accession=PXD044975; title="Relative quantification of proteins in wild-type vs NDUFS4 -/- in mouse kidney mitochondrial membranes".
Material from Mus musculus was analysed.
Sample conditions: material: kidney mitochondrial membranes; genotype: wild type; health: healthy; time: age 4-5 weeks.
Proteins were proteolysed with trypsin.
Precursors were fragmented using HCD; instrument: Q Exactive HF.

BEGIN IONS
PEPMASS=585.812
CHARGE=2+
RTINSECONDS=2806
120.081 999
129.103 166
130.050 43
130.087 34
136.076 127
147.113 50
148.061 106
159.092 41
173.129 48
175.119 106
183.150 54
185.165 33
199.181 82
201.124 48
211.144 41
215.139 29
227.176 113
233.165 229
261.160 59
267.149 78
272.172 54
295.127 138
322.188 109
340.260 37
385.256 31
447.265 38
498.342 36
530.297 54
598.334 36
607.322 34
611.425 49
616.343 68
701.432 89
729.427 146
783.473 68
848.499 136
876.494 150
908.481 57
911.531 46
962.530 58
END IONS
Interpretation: RISATSIFFE
Reliability: more likely than not
Runners-up: none found
Measured neutral mass: 1169.609 Da
Ion assignments:
148.061  y1
295.127  y2
616.343  b6
729.427  b7
876.494  b8
130.050  y1-H2O
598.334  b6-H2O
701.432  a7
848.499  a8
173.129  int. IS-CO
201.124  int. IS
233.165  int. IF-CO
261.160  int. IF
120.081  imm F